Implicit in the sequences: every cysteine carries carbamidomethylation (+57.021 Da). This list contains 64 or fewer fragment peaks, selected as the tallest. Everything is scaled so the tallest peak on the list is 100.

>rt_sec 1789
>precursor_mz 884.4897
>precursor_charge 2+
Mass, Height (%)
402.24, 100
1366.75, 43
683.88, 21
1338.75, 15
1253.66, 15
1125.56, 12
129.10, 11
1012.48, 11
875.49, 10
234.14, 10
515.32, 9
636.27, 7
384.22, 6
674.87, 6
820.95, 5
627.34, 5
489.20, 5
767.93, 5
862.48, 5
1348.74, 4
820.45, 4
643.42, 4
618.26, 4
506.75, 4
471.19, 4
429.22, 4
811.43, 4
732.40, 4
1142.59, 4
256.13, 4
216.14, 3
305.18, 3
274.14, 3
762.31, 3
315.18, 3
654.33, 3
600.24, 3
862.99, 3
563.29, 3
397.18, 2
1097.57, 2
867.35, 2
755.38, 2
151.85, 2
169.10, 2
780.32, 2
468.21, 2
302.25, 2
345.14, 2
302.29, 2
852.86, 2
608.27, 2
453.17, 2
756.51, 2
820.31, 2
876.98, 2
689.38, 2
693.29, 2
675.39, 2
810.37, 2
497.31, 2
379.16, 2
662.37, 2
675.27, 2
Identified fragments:
234.14: y2
305.18: y3
402.24: y4
515.32: y5
643.42: y6
756.51: y7
315.18: b3
429.22: b4
654.33: b6
755.38: b7
1012.48: b10
506.75: b10++
1125.56: b11
563.29: b11++
1253.66: b12
627.34: b12++
1366.75: b13
683.88: b13++
732.40: b14++
767.93: b15++
811.43: b16++
129.10: y1-H2O
216.14: y2-H2O
384.22: y4-H2O
497.31: y5-H2O
1348.74: b13-H2O
674.87: b13-H2O++
1097.57: a11
1338.75: a13
875.49: precursor-H2O++
169.10: int PA
256.13: int PAS
Possible sequences:
1) TGRNPQTGAEIKIPASK: 99%
PTMs: none | Molecular formula: C75H130N24O25 | Theoretical neutral mass: 1766.9639 Da | Precursor error: +0.5 ppm | Explained intensity: 79% | Neutral mass: 1766.965 Da

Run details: The proteins underwent trypsin digestion. The peptide ions were fragmented by HCD; the mass spectrometer was Q Exactive HF-X.